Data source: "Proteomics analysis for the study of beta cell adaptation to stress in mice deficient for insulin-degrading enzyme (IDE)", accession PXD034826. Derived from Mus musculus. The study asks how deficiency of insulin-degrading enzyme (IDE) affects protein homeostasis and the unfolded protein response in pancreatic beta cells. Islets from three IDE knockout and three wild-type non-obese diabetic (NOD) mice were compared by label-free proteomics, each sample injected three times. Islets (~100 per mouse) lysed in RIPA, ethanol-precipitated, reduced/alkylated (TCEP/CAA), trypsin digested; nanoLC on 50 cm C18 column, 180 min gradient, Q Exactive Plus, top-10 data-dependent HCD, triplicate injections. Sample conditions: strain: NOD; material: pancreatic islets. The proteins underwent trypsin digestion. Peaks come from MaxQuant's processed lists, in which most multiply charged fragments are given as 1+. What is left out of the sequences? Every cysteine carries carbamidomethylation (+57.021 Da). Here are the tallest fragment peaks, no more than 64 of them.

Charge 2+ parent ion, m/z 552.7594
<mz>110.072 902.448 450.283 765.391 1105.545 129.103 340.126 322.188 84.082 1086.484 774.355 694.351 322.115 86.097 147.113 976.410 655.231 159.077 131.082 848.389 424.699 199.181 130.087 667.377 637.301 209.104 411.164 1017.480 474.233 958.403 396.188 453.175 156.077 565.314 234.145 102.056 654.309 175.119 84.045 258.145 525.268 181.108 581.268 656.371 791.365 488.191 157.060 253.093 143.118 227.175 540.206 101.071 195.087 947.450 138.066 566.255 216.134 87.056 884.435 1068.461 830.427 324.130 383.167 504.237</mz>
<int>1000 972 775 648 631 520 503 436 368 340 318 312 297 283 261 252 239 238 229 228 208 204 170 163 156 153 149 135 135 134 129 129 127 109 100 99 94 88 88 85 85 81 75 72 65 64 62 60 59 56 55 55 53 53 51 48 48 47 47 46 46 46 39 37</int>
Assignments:
ion	m/z
y1	147.113
y3	450.283
y4	565.314
y5	694.351
y6	765.391
y7	902.448
y8	1017.480
b3	340.126
b4	411.164
b5	540.206
b6	655.231
b8	958.403
y1-H2O	129.103
y1-NH3	130.087
y7-H2O	884.435
b3-H2O	322.115
a4	383.167
internal-HA-CO	181.108
internal-HA	209.104
internal-DH	253.093
internal-DHA	324.130
internal-DHAE	453.175
immonium E-H2O	84.045
immonium K-NH3	84.082
immonium E	102.056
immonium H	110.072
Assignment: SDHAEDFRK
How sure: 99%
Modifications: none | Elemental formula: C46H69N15O17 | Cleavages seen: 7 of 8 | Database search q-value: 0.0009 | Specificity: one end was not made by the enzyme